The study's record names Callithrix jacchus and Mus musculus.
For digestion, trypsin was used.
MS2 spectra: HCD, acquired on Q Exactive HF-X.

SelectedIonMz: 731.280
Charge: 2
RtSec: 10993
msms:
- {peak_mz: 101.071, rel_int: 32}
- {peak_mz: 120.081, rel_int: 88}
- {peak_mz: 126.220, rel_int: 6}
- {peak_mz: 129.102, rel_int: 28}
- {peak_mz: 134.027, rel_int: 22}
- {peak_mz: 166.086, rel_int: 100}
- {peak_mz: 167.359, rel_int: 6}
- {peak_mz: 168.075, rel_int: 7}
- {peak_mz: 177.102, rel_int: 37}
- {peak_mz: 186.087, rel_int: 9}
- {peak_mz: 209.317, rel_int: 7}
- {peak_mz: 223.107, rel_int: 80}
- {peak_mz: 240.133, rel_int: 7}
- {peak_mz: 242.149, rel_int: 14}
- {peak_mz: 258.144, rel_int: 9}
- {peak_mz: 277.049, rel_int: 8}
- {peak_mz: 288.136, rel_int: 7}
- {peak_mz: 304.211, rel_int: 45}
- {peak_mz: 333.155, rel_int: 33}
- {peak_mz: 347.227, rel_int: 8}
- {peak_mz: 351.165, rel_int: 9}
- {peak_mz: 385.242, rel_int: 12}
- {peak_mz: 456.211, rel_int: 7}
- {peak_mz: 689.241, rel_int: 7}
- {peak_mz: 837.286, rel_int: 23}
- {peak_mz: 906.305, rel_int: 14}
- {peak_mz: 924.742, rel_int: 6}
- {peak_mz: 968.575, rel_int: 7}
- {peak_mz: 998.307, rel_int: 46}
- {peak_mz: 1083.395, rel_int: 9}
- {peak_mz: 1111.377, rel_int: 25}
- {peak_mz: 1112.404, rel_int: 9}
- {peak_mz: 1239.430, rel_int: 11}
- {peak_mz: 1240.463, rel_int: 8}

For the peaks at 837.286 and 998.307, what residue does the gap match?
Gap: 161.021 | Match: cysteine (C) with carboxymethylation | Residue mass: 161.015

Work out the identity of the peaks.
y1 +F	166.086
y2 +G	223.107
y3 +Q	351.165
b2 +KE	258.144
b7	837.286
b8 +C[+58.0055]	998.307
b9 +L	1111.377
b10 +Q	1239.430
y3-H2O	333.155
b2-H2O	240.133
b4-H2O	456.211
a9	1083.395
internal-QG	186.087
internal-LQ	242.149
internal-C[+58.0055]D	277.049
immonium Q	101.071
immonium F	120.081

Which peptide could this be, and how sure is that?
KESESC[+58.0055]DC[+58.0055]LQGF
Confidence: 99%

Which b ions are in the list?
b2, b7, b8, b9 and b10.